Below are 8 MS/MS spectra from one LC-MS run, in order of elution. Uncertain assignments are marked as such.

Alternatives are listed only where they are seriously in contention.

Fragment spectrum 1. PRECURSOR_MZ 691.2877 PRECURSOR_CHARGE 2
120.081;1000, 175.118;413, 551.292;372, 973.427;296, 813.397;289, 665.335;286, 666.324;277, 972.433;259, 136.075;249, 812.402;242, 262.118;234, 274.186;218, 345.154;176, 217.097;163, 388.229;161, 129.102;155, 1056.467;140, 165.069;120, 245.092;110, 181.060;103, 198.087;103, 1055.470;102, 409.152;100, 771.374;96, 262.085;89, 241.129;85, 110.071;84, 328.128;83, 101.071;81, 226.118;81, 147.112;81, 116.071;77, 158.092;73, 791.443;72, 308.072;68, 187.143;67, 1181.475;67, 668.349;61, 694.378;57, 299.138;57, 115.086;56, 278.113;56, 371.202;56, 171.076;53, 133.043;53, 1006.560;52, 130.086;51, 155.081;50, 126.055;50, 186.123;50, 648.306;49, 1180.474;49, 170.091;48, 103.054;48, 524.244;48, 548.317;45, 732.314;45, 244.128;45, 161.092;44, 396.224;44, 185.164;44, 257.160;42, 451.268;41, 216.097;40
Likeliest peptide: FNM[Oxidation]C[Carbamidomethyl]FNYNVR selected as M+1
Confidence: 0.80
Close rivals: FNM[Oxidation]C[Carbamidomethyl]FN[Deamidated]YNVR (0.10)
Deamidation and a 13C precursor both add about 1 Da.
Annotated peaks for the first candidate:
120.08	imm(F)
175.12	y1
551.29	y4
973.43	y7 isotope
665.34	y5
972.43	y7
136.08	imm(Y)
812.40	y6
262.12	b2
274.19	y2
345.15	b3-CH4SO
388.23	y3
1056.47	y8-CH4SO isotope
245.09	b2-NH3
1055.47	y8-CH4SO
409.15	b3
262.09	int NM[Oxidation]
158.09	y1-NH3
308.07	int M[Oxidation]C[Carbamidomethyl]
278.11	int NY
371.20	y3-NH3
133.04	imm(C(cam))
648.31	y5-NH3
257.16	y2-NH3

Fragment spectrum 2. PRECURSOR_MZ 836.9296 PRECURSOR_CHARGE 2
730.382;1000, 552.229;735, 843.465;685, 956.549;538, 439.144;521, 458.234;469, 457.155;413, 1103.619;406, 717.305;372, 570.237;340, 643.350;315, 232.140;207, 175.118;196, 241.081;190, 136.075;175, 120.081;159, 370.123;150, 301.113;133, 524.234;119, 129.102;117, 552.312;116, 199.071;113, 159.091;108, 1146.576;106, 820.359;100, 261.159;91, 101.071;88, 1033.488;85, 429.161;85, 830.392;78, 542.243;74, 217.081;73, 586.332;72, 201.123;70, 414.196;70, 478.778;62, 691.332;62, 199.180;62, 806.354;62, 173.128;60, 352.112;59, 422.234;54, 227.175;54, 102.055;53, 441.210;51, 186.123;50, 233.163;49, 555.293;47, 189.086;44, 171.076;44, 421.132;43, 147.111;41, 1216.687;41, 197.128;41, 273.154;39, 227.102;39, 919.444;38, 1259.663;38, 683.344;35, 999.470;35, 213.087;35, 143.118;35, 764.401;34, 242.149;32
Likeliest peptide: GDQLILNLN[Deamidated]NISSDR
Confidence: 0.50
Close rivals: none found
Annotated peaks:
175.12	y1
301.11	b3
1146.58	y10
101.07	imm(Q)
1033.49	y9
414.20	b4
691.33	y6
806.35	y7
919.44	y8
1259.66	y11

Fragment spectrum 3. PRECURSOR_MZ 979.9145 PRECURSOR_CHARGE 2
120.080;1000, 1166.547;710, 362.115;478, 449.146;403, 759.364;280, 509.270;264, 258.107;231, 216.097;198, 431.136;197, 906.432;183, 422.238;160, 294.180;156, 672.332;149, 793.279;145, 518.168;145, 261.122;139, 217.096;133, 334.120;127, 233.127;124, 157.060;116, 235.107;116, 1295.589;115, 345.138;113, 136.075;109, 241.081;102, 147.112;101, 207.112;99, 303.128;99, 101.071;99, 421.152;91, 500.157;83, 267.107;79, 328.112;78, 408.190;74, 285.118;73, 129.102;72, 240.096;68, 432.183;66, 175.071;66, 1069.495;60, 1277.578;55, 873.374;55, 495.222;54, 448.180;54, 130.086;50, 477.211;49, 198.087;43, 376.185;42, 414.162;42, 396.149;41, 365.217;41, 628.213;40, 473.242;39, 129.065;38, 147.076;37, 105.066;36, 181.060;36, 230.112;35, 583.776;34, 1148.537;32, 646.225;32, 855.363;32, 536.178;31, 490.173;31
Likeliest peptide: C[Pyro-carbamidomethyl]AFSSQEPYFSYSGAFK
Confidence: 0.70
Close rivals: none found
Annotated peaks:
120.08	imm(F)
1166.55	y10
362.12	b3
449.15	b4
759.36	y7
509.27	y5
258.11	int QE
216.10	int SQ
431.14	b4-H2O
906.43	y8
422.24	y4
294.18	y2
672.33	y6
793.28	b7
518.17	b5-H2O
261.12	int PY
217.10	int FS-H2O
334.12	a3
233.13	int PY-CO
157.06	int SS-H2O
235.11	int FS
1295.59	y11
345.14	int SQE
136.08	imm(Y)
147.11	y1
207.11	int FS-CO
303.13	int SSQ
101.07	imm(Q)
421.15	a4
408.19	int PYF
285.12	int SSQ-H2O
129.10	y1-H2O
240.10	int QE-H2O
175.07	int SS
1069.50	y9
1277.58	y11-H2O
495.22	int PYFS
130.09	y1-NH3
198.09	int SQ-H2O
365.22	y3
129.07	int GA
147.08	int SS-CO
230.11	int QE-CO
583.78	y10 2+
1148.54	y10-H2O
646.23	b6-H2O
536.18	b5

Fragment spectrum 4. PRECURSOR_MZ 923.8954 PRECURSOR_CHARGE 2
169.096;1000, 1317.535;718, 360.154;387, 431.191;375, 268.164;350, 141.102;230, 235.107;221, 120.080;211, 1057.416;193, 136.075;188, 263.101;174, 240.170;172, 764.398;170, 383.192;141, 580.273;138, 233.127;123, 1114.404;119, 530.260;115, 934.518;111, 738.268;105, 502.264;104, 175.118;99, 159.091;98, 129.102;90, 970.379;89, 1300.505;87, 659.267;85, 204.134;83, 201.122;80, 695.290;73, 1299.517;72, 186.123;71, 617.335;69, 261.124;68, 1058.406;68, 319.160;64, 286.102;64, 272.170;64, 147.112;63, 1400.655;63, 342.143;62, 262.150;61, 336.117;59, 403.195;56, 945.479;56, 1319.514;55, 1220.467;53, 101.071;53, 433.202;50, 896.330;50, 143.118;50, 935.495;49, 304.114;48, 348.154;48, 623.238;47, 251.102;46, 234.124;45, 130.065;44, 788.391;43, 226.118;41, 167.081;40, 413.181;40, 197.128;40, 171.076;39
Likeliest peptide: DFPAVPYSGW[Dioxidation]DFNDGK
Confidence: 0.90
Close rivals: none found
Molecular formula: C85H111N19O28
Theoretical neutral mass: 1845.7846 Da
Annotated peaks:
169.10	int PA
1317.54	y11
360.15	b3
431.19	b4
268.16	int PAV
141.10	int PA-CO
235.11	a2
120.08	imm(F)
1057.42	y9
136.08	imm(Y)
263.10	b2
580.27	y5
233.13	int PY-CO
530.26	b5
738.27	int PYSGW[Dioxidation]D
502.26	a5
159.09	imm(W)
129.10	y1-H2O
970.38	y8
1300.51	y11-NH3
659.27	y11 2+
204.13	y2
695.29	y6
1299.52	y11-H2O
186.12	y2-H2O
261.12	int PY
319.16	y3
147.11	y1
342.14	b3-H2O
403.20	a4
1220.47	y10
433.20	y4
896.33	y7-NH3
348.15	int PYS
251.10	int YS
413.18	b4-H2O
197.13	int VP

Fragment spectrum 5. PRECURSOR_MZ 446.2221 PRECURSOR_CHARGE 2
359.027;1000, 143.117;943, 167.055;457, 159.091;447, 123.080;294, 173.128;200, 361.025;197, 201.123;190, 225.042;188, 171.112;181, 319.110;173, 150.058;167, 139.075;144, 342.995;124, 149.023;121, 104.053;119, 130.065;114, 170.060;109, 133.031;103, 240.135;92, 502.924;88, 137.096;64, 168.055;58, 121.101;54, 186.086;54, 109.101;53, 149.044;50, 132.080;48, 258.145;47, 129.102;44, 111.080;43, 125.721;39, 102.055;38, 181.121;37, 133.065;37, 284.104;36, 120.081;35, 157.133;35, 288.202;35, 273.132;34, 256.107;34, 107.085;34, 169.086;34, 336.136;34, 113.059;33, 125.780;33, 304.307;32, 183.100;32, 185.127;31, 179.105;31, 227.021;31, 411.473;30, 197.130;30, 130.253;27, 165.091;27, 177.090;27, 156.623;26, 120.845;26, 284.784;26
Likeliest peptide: unidentified

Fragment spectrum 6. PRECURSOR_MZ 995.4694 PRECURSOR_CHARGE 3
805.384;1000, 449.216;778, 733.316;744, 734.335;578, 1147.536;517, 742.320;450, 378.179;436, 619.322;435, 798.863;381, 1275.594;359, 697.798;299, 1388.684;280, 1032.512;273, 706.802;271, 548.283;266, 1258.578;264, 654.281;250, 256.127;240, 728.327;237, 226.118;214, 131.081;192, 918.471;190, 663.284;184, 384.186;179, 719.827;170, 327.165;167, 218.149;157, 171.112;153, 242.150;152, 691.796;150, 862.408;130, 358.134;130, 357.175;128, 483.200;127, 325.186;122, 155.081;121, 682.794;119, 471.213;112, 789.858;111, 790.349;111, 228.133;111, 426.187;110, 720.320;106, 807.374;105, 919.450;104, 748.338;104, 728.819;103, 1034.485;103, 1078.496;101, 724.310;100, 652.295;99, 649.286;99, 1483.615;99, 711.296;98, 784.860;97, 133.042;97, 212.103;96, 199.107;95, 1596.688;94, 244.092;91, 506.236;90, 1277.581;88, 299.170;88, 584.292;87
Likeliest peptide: TPGAVNAC[Carbamidomethyl]H[Carbamidomethyl]LSC[Carbamidomethyl]SALLQDNIADAVAC[Carbamidomethyl]AK
Confidence: 0.60
Close rivals: none found
Annotated peaks:
805.38	y8
449.22	y4
733.32	b14-H2O 2+
1147.54	y11
742.32	b14 2+
378.18	y3
619.32	y6
798.86	b15 2+
1275.59	y12
697.80	b13-H2O 2+
1388.68	y13
1032.51	y10
706.80	b13 2+
548.28	y5
1258.58	y12-NH3
654.28	b12-H2O 2+
256.13	b3
226.12	int PGA
918.47	y9
663.28	b12 2+
327.17	b4
218.15	y2
171.11	a2
242.15	int LQ
358.13	int QDN
357.18	int LQD
325.19	int PGAV
155.08	int PG
789.86	b15-H2O 2+
790.35	b15-NH3 2+
228.13	a3
1078.50	b10
133.04	imm(C(cam))
199.11	b2
244.09	int QD
299.17	a4

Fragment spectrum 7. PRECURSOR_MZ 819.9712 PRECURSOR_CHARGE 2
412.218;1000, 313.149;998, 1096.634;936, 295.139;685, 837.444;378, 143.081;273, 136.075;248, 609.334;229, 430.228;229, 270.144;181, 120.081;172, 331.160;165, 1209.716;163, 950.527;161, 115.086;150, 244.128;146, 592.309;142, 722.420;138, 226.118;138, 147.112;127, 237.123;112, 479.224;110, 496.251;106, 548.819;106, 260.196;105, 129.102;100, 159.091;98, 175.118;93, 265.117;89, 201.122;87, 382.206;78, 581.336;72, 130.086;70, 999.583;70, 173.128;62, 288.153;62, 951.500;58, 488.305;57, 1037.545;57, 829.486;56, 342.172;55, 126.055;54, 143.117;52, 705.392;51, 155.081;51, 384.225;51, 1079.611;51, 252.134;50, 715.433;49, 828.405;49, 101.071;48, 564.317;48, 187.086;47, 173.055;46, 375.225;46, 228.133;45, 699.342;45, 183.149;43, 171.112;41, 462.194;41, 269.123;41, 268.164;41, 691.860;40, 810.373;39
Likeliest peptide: [Carbamyl]-VTSVIPGLNNIIDIK
Confidence: 0.90
Close rivals: none found
Molecular formula: C73H127N19O23
Theoretical neutral mass: 1637.9352 Da
Annotated peaks:
412.22	b4-H2O
313.15	b3-H2O
1096.63	y10
143.08	b1
609.33	int PGLNNI
430.23	b4
270.14	int TSV-H2O
331.16	b3
1209.72	y11
115.09	a1
244.13	b2
226.12	b2-H2O
147.11	y1
496.25	int PGLNN
548.82	y10 2+
260.20	y2
129.10	y1-H2O
382.21	int PGLN
130.09	y1-NH3
999.58	y9
288.15	int TSV
488.31	y4
143.12	int GL-CO
155.08	int PG
1079.61	y10-NH3
715.43	y6
375.23	y3
228.13	int LN
171.11	int GL
268.16	int IPG

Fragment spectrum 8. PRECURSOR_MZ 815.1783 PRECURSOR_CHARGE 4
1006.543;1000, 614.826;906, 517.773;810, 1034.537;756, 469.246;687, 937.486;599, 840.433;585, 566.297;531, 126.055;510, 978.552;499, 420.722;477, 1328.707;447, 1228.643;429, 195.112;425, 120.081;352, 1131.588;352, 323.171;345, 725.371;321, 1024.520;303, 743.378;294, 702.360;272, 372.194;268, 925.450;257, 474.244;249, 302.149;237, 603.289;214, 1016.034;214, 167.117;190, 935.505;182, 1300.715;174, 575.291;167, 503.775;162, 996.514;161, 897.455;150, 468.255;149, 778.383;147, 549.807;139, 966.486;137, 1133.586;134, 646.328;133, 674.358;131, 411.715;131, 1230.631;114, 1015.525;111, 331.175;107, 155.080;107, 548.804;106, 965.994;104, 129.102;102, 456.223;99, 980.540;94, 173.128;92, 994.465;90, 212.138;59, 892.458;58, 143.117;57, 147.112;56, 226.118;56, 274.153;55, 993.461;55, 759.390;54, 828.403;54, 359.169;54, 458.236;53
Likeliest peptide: RGPYPPGPLAPPQPFGPGFVPPPPPPPYGPGR
Confidence: 0.90
Close rivals: none found
Molecular formula: C159H225N39O36
Theoretical neutral mass: 3256.6974 Da
Annotated peaks:
1006.54	b10
614.83	y12 2+
517.77	y10 2+
1034.54	y10
469.25	y9 2+
937.49	y9
840.43	y8
566.30	y11 2+
978.55	a10
420.72	y8 2+
1328.71	b13
1228.64	y12
195.11	int PP
120.08	imm(F)
1131.59	y11
323.17	int PPQ
725.37	b7
743.38	y7
372.19	y7 2+
474.24	b4
302.15	int PFG
603.29	int PFGPGF
1016.03	b20 2+ isotope
167.12	int PP-CO
935.51	b9
1300.72	a13
503.78	b10 2+
468.26	b9 2+
646.33	y6
411.72	b8 2+
1015.53	b20 2+
155.08	int GP
965.99	b19 2+
456.22	int PFGPG
892.46	b18 2+
226.12	int PQ
359.17	int FGPG

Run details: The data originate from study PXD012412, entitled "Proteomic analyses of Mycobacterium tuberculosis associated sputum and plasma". Species listed for the study: Mycobacterium tuberculosis and Homo sapiens. Recorded for this sample: extract: FASP tryptic digest. The proteins underwent trypsin digestion. Spectra from Q Exactive, fragmentation method HCD.